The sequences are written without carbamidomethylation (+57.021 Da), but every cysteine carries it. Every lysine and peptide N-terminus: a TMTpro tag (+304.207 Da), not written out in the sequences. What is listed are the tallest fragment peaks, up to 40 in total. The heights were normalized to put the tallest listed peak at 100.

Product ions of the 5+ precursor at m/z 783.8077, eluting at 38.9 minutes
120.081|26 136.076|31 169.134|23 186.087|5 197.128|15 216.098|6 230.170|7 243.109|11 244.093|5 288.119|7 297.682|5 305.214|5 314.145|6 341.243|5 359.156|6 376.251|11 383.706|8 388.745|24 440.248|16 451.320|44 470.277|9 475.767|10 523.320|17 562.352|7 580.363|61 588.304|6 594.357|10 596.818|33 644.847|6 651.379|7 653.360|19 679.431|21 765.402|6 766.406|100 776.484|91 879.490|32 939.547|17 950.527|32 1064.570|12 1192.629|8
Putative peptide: AFAGDIANQLATDAVQIFGGYGFNTEYPVEK, probability 90%
Modified residues: only the fixed ones
Molecular formula: C167[13C]14H270N38[15N]4O54
Precursor mass error: -0.1 ppm
Intensity explained: 84%
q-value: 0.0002
Taxon: Mus musculus
Observed mass: 3914.002 Da
Fragment annotation:
120.081|26 [imm. F] 136.076|31 [imm. Y] 169.134|23 [int(PV-CO)] 186.087|5 [int(AN)] 197.128|15 [int(PV)] 216.098|6 [int(NT)] 230.170|7 [unknown] 243.109|11 [int(NQ)] 244.093|5 [int(AGD)] 288.119|7 [int(ATD)] 297.682|5 [unknown] 305.214|5 [intact tag] 314.145|6 [int(ANQ)] 341.243|5 [unknown] 359.156|6 [int(ATDA)] 376.251|11 [b1] 383.706|8 [unknown] 388.745|24 [y4^2] 440.248|16 [unknown] 451.320|44 [y1] 470.277|9 [y5^2] 475.767|10 [unknown] 523.320|17 [b2] 562.352|7 [y2-H2O] 580.363|61 [y2] 588.304|6 [unknown] 594.357|10 [b3] 596.818|33 [unknown] 644.847|6 [unknown] 651.379|7 [b4] 653.360|19 [unknown] 679.431|21 [y3] 765.402|6 [unknown] 766.406|100 [b5] 776.484|91 [y4] 879.490|32 [b6] 939.547|17 [y5] 950.527|32 [b7] 1064.570|12 [b8] 1192.629|8 [b9]

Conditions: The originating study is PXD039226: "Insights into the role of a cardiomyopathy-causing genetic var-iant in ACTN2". The sample was obtained from Mus musculus. Digest: trypsin. Mass spectrometer used: Q Exactive HF.